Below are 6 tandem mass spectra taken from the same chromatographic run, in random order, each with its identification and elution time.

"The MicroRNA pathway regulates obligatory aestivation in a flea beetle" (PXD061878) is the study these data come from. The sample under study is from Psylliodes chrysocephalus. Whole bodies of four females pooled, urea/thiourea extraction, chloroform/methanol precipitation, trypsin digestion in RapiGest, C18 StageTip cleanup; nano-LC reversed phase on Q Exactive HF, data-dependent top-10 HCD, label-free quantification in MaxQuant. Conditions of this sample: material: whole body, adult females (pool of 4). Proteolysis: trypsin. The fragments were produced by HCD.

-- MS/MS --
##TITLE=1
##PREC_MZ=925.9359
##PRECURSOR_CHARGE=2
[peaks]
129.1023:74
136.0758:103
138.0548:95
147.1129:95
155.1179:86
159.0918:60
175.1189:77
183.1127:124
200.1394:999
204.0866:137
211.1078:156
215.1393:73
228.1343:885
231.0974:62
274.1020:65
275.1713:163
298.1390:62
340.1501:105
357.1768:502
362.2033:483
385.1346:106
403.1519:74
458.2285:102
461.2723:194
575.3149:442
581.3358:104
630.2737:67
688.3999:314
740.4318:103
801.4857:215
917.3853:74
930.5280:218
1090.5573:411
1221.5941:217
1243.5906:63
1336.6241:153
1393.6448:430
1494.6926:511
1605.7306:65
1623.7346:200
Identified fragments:
| m/z | ion |
|---|---|
| 147.1129 | y(1)+ +K |
| 275.1713 | y(3)+ +GA |
| 362.2033 | y(4)+ +S |
| 461.2723 | y(5)+ +V |
| 575.3149 | y(6)+ +N |
| 688.3999 | y(7)+ +L |
| 801.4857 | y(8)+ +L |
| 930.5280 | y(9)+ +E |
| 1090.5573 | y(10)+ +C[+57.0215] |
| 1221.5941 | y(11)+ +M |
| 1336.6241 | y(12)+ +D |
| 1393.6448 | y(13)+ +G |
| 1494.6926 | y(14)+ +T |
| 1623.7346 | y(15)+ +E |
| 228.1343 | b(2)+ +NL |
| 357.1768 | b(3)+ +E |
| 458.2285 | b(4)+ +T |
| 630.2737 | b(6)+ +GD |
| 129.1023 | y(1)-H2O+ |
| 1605.7306 | y(15)-H2O+ |
| 211.1078 | b(2)-NH3+ |
| 340.1501 | b(3)-NH3+ |
| 200.1394 | a(2)+ |
| 231.0974 | internal-ET |
| 274.1020 | internal-TGD |
Proposed sequence: NLETGDMC[+57.0215]ELLNVSGAK
P(correct): 0.99
Eluted at 59.1 min

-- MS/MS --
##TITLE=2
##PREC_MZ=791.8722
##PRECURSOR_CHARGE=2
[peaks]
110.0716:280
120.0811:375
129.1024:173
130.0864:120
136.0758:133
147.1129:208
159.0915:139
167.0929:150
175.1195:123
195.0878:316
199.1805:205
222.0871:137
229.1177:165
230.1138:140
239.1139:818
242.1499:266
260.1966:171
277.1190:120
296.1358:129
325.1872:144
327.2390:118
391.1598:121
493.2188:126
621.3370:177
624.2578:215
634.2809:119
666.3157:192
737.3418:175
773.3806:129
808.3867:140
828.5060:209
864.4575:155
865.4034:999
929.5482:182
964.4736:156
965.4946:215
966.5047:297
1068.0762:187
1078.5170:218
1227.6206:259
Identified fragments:
| m/z | ion |
|---|---|
| 175.1195 | y(1)+ +R |
| 493.2188 | y(4)+ +ASC[+57.0215] |
| 624.2578 | y(5)+ +M |
| 737.3418 | y(6)+ +I |
| 808.3867 | y(7)+ +A |
| 865.4034 | y(8)+ +G |
| 964.4736 | y(9)+ +V |
| 1078.5170 | y(10)+ +N |
| 229.1177 | b(2)+ +ID |
| 242.1499 | internal-GAI |
| 391.1598 | internal-FEN |
| 120.0811 | F immonium |
Proposed sequence: IDFENVGAIMASC[+57.0215]R
P(correct): 0.99
Eluted at 62.8 min

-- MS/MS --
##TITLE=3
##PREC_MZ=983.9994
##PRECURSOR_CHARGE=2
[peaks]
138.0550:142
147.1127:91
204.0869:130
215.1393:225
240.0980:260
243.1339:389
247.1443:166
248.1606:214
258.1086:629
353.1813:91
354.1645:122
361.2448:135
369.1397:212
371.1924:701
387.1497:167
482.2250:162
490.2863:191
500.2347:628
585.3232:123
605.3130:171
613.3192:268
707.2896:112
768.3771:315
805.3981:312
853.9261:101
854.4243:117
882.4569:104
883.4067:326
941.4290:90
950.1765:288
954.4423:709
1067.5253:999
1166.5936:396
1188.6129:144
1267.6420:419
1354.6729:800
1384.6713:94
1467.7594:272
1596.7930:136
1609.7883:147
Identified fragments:
| m/z | ion |
|---|---|
| 147.1127 | y(1)+ +K |
| 248.1606 | y(2)+ +T |
| 361.2448 | y(3)+ +I |
| 490.2863 | y(4)+ +E |
| 605.3130 | y(5)+ +D |
| 768.3771 | y(6)+ +Y |
| 883.4067 | y(7)+ +D |
| 954.4423 | y(8)+ +A |
| 1067.5253 | y(9)+ +I |
| 1166.5936 | y(10)+ +V |
| 1267.6420 | y(11)+ +T |
| 1354.6729 | y(12)+ +S |
| 1467.7594 | y(13)+ +L |
| 1596.7930 | y(14)+ +E |
| 243.1339 | b(2)+ +IE |
| 371.1924 | b(3)+ +Q |
| 500.2347 | b(4)+ +E |
| 613.3192 | b(5)+ +L |
| 853.9261 | y(15)-H2O++ |
| 854.4243 | y(15)-NH3++ |
| 353.1813 | b(3)-H2O+ |
| 354.1645 | b(3)-NH3+ |
| 482.2250 | b(4)-H2O+ |
| 882.4569 | b(8)-H2O+ |
| 215.1393 | a(2)+ |
| 585.3232 | a(5)+ |
| 240.0980 | internal-EQ-H2O |
| 258.1086 | internal-EQ |
| 369.1397 | internal-EQE-H2O |
| 387.1497 | internal-EQE |
Proposed sequence: IEQELSTVIADYDEITK
P(correct): 0.99
Eluted at 69.7 min

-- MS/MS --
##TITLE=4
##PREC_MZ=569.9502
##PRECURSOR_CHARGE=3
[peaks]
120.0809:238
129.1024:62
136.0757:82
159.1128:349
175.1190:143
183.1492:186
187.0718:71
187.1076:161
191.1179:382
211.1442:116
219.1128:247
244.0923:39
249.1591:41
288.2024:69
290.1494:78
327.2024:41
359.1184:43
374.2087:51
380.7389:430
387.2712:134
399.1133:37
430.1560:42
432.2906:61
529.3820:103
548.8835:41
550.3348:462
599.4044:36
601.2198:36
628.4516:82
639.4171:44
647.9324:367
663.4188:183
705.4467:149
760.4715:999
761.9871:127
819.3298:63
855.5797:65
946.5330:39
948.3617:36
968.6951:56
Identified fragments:
| m/z | ion |
|---|---|
| 175.1190 | y(1)+ +R |
| 288.2024 | y(2)+ +I |
| 387.2712 | y(3)+ +V |
| 550.3348 | y(4)+ +Y |
| 663.4188 | y(5)+ +L |
| 760.4715 | y(6)+ +P |
| 380.7389 | y(6)++ |
| 946.5330 | y(8)+ +GE |
| 219.1128 | b(2)+ +AF |
| 290.1494 | b(3)+ +A |
| 819.3298 | b(9)+ |
| 948.3617 | b(10)+ +E |
| 191.1179 | a(2)+ |
| 183.1492 | internal-PL-CO |
| 187.0718 | internal-GE |
| 211.1442 | internal-PL |
| 244.0923 | internal-GGE |
| 359.1184 | internal-EDN |
| 374.2087 | internal-PLY |
| 120.0809 | F immonium |
| 136.0757 | Y immonium |
Proposed sequence: AFAGGEDNGEPLYVIR
P(correct): 0.99
Eluted at 49.4 min

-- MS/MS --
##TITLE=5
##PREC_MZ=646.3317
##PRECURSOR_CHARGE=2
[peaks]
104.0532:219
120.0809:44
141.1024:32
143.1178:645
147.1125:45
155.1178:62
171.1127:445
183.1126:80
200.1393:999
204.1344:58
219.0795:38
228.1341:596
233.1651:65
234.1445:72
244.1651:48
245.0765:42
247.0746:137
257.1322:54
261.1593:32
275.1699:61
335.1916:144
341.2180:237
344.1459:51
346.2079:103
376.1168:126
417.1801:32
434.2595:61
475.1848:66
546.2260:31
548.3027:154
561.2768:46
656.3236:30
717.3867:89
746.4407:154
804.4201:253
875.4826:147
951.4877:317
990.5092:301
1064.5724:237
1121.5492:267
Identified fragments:
| m/z | ion |
|---|---|
| 147.1125 | y(1)+ +K |
| 234.1445 | y(2)+ +S |
| 335.1916 | y(3)+ +T |
| 434.2595 | y(4)+ +V |
| 548.3027 | y(5)+ +N |
| 746.4407 | y(7)+ +VV |
| 875.4826 | y(8)+ +E |
| 990.5092 | y(9)+ +D |
| 1121.5492 | y(10)+ +M |
| 561.2768 | y(10)++ |
| 171.1127 | b(2)+ +AV |
| 417.1801 | b(4)+ +MD |
| 546.2260 | b(5)+ +E |
| 143.1178 | a(2)+ |
| 219.0795 | internal-MD-CO |
| 245.0765 | internal-DE |
| 247.0746 | internal-MD |
| 344.1459 | internal-DEV |
| 376.1168 | internal-MDE |
| 475.1848 | internal-VMDE |
| 104.0532 | M immonium |
Proposed sequence: AVMDEVVNVTSK
P(correct): 0.99
Eluted at 37.9 min

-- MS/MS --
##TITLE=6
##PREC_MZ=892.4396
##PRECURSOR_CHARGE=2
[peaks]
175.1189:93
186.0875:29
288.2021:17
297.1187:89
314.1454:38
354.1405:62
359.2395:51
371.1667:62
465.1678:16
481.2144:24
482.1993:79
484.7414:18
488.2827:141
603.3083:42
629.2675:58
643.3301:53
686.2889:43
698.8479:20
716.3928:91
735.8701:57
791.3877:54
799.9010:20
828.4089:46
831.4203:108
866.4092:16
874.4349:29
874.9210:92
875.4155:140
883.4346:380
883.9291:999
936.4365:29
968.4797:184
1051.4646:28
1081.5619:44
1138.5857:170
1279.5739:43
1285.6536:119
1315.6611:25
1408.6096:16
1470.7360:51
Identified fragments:
| m/z | ion |
|---|---|
| 175.1189 | y(1)+ +R |
| 288.2021 | y(2)+ +I |
| 359.2395 | y(3)+ +A |
| 488.2827 | y(4)+ +E |
| 603.3083 | y(5)+ +D |
| 716.3928 | y(6)+ +L |
| 831.4203 | y(7)+ +D |
| 968.4797 | y(8)+ +H |
| 484.7414 | y(8)++ |
| 1081.5619 | y(9)+ +L |
| 1138.5857 | y(10)+ +G |
| 1285.6536 | y(11)+ +F |
| 643.3301 | y(11)++ |
| 1470.7360 | y(13)+ +GQ |
| 735.8701 | y(13)++ |
| 799.9010 | y(14)++ +Q |
| 828.4089 | y(15)++ +G |
| 186.0875 | b(2)+ +QG |
| 314.1454 | b(3)+ +Q |
| 371.1667 | b(4)+ +G |
| 698.8479 | y(12)-NH3++ |
| 791.3877 | y(14)-NH3++ |
| 297.1187 | b(3)-NH3+ |
| 354.1405 | b(4)-NH3+ |
| 481.2144 | b(5)-H2O+ |
| 482.1993 | b(5)-NH3+ |
| 629.2675 | b(6)-NH3+ |
| 686.2889 | b(7)-NH3+ |
| 936.4365 | b(9)-NH3+ |
| 1051.4646 | b(10)-NH3+ |
| 1279.5739 | b(12)-NH3+ |
| 1408.6096 | b(13)-NH3+ |
| 883.4346 | parent-H2O++ |
| 883.9291 | parent-NH3++ |
Proposed sequence: QGQGQFGLHDLDEAIR
P(correct): 0.99
Eluted at 41.3 min